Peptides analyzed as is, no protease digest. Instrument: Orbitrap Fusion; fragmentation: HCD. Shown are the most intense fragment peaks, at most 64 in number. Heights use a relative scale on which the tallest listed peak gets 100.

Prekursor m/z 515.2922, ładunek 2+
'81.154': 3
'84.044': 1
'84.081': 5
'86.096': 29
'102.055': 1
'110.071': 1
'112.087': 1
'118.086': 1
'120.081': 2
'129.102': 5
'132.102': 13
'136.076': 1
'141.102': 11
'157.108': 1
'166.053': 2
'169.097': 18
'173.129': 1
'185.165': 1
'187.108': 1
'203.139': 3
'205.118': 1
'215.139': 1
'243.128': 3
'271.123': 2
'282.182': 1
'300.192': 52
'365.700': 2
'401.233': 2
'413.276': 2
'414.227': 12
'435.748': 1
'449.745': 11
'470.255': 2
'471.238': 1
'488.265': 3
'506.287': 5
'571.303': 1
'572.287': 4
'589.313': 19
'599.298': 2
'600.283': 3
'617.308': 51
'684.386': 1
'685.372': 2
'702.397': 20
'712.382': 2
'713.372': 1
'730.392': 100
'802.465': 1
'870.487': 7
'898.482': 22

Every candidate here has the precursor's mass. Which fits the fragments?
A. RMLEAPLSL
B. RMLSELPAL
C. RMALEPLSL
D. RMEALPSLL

B, RMLSELPAL. How many b and y ions match? 4 for A, 12 for B, 3 for C and 3 for D.

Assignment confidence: 99%
Ion assignments: {"y1": 132.102, "y2": 203.139, "y3": 300.192, "y4": 413.276, "b3": 401.233, "b4": 488.265, "b5": 617.308, "b6": 730.392, "b6 2+": 365.700, "b7 2+": 414.227, "b8": 898.482, "b8 2+": 449.745, "y3-H2O": 282.182, "b2-NH3": 271.123, "b4-H2O": 470.255, "b4-NH3": 471.238, "b5-H2O": 599.298, "b5-NH3": 600.283, "b6-H2O": 712.382, "b6-NH3": 713.372, "a5": 589.313, "a6": 702.397, "a8": 870.487, "precursor-H2O 2+": 506.287, "int PA-CO": 141.102, "int PA": 169.097, "E-H2O immonium": 84.044, "L/I immonium": 86.096, "E immonium": 102.055, "R-NH3 immonium": 112.087}